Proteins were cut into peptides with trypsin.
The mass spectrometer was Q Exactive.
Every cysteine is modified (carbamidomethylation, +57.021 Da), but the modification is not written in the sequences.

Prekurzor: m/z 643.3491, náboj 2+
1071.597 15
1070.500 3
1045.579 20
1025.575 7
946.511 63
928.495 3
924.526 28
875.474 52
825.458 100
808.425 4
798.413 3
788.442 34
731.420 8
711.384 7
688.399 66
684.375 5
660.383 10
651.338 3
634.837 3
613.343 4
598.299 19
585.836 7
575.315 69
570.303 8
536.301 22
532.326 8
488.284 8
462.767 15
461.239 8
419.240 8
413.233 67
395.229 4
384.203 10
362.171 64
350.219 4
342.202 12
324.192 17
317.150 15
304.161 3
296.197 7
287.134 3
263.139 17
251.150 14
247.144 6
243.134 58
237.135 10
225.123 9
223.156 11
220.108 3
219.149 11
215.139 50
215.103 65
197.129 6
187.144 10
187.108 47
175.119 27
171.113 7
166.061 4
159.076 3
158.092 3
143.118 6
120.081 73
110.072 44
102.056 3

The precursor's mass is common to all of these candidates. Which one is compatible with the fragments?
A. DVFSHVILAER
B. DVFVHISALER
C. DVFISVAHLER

Best fit: B
Matches among the b and y ions: 11 for A, 18 for B and 9 for C.

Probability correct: 99%
Peak identities: 175.119 = y1; 304.161 = y2; 488.284 = y4; 575.315 = y5; 688.399 = y6; 825.458 = y7; 413.233 = y7^2; 924.526 = y8; 462.767 = y8^2; 1071.597 = y9; 536.301 = y9^2; 585.836 = y10^2; 215.103 = b2; 362.171 = b3; 461.239 = b4; 598.299 = b5; 711.384 = b6; 798.413 = b7; 158.092 = y1-NH3; 287.134 = y2-NH3; 808.425 = y7-NH3; 187.108 = a2; 570.303 = a5; 634.837 = precursor-NH3^2; 159.076 = int. SA; 215.139 = int. LE-CO; 219.149 = int. VF-CO; 223.156 = int. HI-CO; 225.123 = int. LE-H2O; 237.135 = int. VH; 243.134 = int. LE; 247.144 = int. VF; 251.150 = int. HI; 350.219 = int. VHI; 384.203 = int. FVH; 102.056 = E immonium; 110.072 = H immonium; 120.081 = F immonium